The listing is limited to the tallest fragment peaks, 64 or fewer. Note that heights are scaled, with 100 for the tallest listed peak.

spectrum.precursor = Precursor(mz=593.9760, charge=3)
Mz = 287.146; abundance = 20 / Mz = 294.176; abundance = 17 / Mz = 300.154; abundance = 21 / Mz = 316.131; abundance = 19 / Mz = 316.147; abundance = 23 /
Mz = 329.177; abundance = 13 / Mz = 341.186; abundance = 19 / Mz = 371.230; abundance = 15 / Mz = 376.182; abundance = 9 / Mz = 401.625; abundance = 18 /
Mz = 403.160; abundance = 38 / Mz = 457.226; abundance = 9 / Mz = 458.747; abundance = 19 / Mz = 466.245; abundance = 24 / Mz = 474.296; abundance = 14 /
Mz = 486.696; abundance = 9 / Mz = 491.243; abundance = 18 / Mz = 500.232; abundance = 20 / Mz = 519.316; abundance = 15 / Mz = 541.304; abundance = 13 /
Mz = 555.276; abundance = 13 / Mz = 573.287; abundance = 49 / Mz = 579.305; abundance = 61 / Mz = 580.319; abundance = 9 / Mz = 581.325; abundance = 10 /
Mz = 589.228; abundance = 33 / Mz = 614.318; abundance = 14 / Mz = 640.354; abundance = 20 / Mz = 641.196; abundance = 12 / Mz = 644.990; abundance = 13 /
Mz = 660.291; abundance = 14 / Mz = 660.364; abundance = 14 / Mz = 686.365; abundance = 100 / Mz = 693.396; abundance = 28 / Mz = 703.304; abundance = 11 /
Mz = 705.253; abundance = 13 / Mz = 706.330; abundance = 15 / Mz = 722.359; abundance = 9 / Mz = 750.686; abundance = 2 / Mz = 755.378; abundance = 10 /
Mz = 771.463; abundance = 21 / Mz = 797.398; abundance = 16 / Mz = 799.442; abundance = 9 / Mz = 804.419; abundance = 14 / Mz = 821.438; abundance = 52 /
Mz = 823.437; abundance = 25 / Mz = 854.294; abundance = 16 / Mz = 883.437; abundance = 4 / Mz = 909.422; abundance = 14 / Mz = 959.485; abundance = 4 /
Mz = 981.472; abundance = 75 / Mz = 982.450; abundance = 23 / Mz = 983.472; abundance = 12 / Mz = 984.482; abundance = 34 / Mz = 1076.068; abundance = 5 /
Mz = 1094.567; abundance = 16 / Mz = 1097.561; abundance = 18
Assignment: TKDDIIIC[Carbamidomethyl]EIGEVFK - high
Elemental formula: C79H130N18O26S; Share of listed intensity explained: 46%; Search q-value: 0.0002; Protein match: Sorting and assembly machinery component 50 homolog (Samm50, Q8BGH2); Protein positions: 58-72; Species: Mus musculus; Neutral mass: 1778.906 Da
Annotation:
287.146	b5++
294.176	y2+
300.154	internal EIG
403.160	internal IC[Carbamidomethyl]E
457.226	internal DDII
491.243	y8++
555.276	b5-H2O+
573.287	b5+
579.305	y5+
686.365	b6+
771.463	a7+
799.442	b7+
804.419	y7-NH3+
821.438	y7+
959.485	b8+
981.472	y8+
1094.567	y9+

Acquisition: The sample was obtained from Mus musculus. Recorded for this sample: material: sperm from caudal epididymis; time: 8 weeks old; multiplexed genotypes: Tmem232 knockout and wild type. The proteins were cleaved with trypsin. Source instrument: timsTOF Pro. The software merged each recognised isotope cluster into one peak at charge 1.